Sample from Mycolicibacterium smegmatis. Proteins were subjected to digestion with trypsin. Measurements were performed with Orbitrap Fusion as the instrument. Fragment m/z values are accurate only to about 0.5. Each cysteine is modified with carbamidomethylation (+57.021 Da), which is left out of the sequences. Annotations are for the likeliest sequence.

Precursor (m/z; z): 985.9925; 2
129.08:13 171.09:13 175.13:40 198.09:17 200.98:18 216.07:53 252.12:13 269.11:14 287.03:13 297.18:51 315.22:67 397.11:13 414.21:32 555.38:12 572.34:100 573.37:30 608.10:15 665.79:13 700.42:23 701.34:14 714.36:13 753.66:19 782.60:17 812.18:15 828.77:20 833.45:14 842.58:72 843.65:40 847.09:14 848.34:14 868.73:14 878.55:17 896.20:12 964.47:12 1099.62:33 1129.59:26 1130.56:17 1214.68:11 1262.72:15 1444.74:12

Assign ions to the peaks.
572.34 [y6], 315.22 [b3], 216.07 [b2], 297.18 [b3-H2O], 175.13 [y1], 1099.62 [y11], 414.21 [b4], 573.37 [y6 isotope], 700.42 [y7], 198.09 [b2-H2O], 878.55 [y17++], 608.10 [y12++], 665.79 [y13++], 397.11 [b4-NH3], 555.38 [y6-NH3], 1444.74 [y14], 1214.68 [y12]

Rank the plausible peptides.
- NTVVLDDDGNEVKPGSGVR	secure, 99%

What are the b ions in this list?
b2, b3 and b4.

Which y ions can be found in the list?
y1, y6, y7, y11, y12, y13, y14 and y17.

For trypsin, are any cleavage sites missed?
None.

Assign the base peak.
At m/z 572.34 the ion is y6, which denotes the last 6 residues (PGSGVR), charge 1+.